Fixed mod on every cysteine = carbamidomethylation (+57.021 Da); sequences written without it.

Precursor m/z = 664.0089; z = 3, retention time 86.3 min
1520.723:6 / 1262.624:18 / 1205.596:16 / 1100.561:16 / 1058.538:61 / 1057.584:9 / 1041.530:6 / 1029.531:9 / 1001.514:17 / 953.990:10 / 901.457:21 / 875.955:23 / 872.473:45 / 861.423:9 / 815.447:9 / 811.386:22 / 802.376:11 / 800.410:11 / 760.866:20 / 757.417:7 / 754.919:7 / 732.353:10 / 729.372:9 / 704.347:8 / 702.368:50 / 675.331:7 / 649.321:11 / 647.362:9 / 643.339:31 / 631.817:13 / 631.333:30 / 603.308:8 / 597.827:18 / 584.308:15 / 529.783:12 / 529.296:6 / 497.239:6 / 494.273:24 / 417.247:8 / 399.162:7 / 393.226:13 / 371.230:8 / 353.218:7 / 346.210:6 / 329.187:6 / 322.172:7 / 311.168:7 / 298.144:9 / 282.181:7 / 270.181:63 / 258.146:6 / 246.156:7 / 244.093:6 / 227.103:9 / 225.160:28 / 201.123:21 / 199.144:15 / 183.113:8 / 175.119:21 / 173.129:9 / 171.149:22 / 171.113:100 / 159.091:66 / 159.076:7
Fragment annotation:
| m/z | ion |
|---|---|
| 175.119 | y1 |
| 246.156 | y2 |
| 393.226 | y3 |
| 494.273 | y4 |
| 631.333 | y5 |
| 702.368 | y6 |
| 815.447 | y7 |
| 872.473 | y8 |
| 1001.514 | y9 |
| 1058.538 | y10 |
| 1205.596 | y11 |
| 603.308 | y11^2 |
| 1262.624 | y12 |
| 631.817 | y12^2 |
| 675.331 | y13^2 |
| 732.353 | y15^2 |
| 1520.723 | y16 |
| 760.866 | y16^2 |
| 811.386 | y17^2 |
| 171.113 | b2 |
| 270.181 | b3 |
| 802.376 | y17-18^2 |
| 901.457 | y19-18^2 |
| 159.076 | internal TG |
| 171.149 | internal VV-28 |
| 173.129 | internal VT-28 |
| 183.113 | internal VT-18 |
| 199.144 | internal VV |
| 201.123 | internal VT |
| 244.093 | internal GEG |
| 258.146 | internal VTG |
| 371.230 | internal AVVT |
Best candidate: VAVVTGGGSGFGEGIAHTFAR, probability 0.99
Modified residues: none; Formula: C88H136N26O27; Monoisotopic mass: 1989.0068 Da; Precursor error: -1.0 ppm; Matched intensity: 63%; Backbone bonds with an ion: 18 of 20; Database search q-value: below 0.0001
Likely interfering peptide: GRPSNHPVIVHVVDGADVGYWSDDVPEAAQK, 5+, precursor 663.73. Ions: y3 346.210, y4 417.247, y6 643.339, b6 649.321, b10 1057.584

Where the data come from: organism=Cupriavidus metallidurans CH34. Experimental condition: medium: Tris-buffered mineral salt medium with sodium gluconate. Proteolysis was carried out with trypsin. Run on Orbitrap Exploris 480, fragmented with HCD.